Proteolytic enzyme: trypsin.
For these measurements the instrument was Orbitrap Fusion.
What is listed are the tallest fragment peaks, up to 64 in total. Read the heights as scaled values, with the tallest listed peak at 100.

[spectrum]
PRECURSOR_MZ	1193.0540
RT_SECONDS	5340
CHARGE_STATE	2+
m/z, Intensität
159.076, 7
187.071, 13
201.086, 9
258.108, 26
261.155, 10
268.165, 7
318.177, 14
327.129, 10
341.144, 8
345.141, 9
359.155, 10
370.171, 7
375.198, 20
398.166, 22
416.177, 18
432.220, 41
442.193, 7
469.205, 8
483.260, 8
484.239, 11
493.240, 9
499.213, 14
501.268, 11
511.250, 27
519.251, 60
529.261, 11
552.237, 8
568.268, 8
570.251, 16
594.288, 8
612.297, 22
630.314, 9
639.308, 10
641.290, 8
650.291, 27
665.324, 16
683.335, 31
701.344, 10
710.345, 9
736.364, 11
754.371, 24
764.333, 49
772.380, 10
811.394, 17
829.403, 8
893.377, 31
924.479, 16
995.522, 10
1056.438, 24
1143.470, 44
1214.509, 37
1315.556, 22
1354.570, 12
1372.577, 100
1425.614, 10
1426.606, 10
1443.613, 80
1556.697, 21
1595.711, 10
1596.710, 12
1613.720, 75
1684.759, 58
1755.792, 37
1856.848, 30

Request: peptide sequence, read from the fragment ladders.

For the precursor at m/z 1193.0540 in charge state 2+, the neutral mass is 2384.093 Da.

y ladder from the C-terminus, baseline water + proton = 19.018:
y 261.155: +242.137 = a gap, perhaps E + L/I, or K + N
y 318.177: +57.022 = G
y 375.198: +57.021 = G
y 432.220: +57.022 = G
y 519.251: +87.031 = S
y 650.291: +131.040 = M
y 764.333: +114.042 = N
y 893.377: +129.044 = E
y 1056.438: +163.061 = Y
y 1143.470: +87.032 = S
y 1214.509: +71.039 = A
y 1315.556: +101.047 = T
y 1372.577: +57.021 = G
y 1443.613: +71.036 = A
y 1556.697: +113.084 = L/I
y 1613.720: +57.023 = G
y 1684.759: +71.039 = A
y 1755.792: +71.033 = A
y 1856.848: +101.056 = T
What remains between the final y ion and the whole peptide (MH+)? 528.25 = an unread stretch

The b ions, taken from the N-terminus, build up from a proton (1.007):
b2 159.076: +158.069 = a gap, perhaps A + S, or G + T
b 345.141: +186.065 = a gap, perhaps W, or A + D, or E + G
b 416.177: +71.036 = A
b 529.261: +113.084 = L/I
b 630.314: +101.053 = T
b 701.344: +71.030 = A
b 772.380: +71.036 = A
b 829.403: +57.023 = G

So far the sequence reads [gap 158.069][gap 186.065]ALTAAGLAGTASYENMSGGG[gap 242.137], with masses in place of the unread parts. Read L as L or I.

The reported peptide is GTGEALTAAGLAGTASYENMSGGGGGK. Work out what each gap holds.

158.069: GT, 158.069 by calculation
186.065: GE, 186.064 by calculation
242.137: GGK, 242.138 by calculation
The whole peptide comes to 2384.091 Da, against 2384.093 measured.

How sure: almost certain
Annotated peaks: {"261.155": "y3", "318.177": "y4", "375.198": "y5", "432.220": "y6", "519.251": "y7", "650.291": "y8", "764.333": "y9", "893.377": "y10", "1056.438": "y11", "1143.470": "y12", "1214.509": "y13", "1315.556": "y14", "1372.577": "y15", "1443.613": "y16", "1556.697": "y17", "1613.720": "y18", "1684.759": "y19", "1755.792": "y20", "1856.848": "y21", "159.076": "b2", "345.141": "b4", "416.177": "b5", "529.261": "b6", "630.314": "b7", "701.344": "b8", "772.380": "b9", "829.403": "b10", "1354.570": "y15-H2O", "1425.614": "y16-H2O", "1595.711": "y18-H2O", "327.129": "b4-H2O", "398.166": "b5-H2O", "511.250": "b6-H2O", "612.297": "b7-H2O", "683.335": "b8-H2O", "754.371": "b9-H2O", "811.394": "b10-H2O", "924.479": "b11-H2O", "995.522": "b12-H2O", "501.268": "a6", "187.071": "internal GE", "201.086": "internal EA", "258.108": "internal GEA", "359.155": "internal TGEA", "1426.606": "y16-H2O 13C", "1596.710": "y18-H2O 13C"}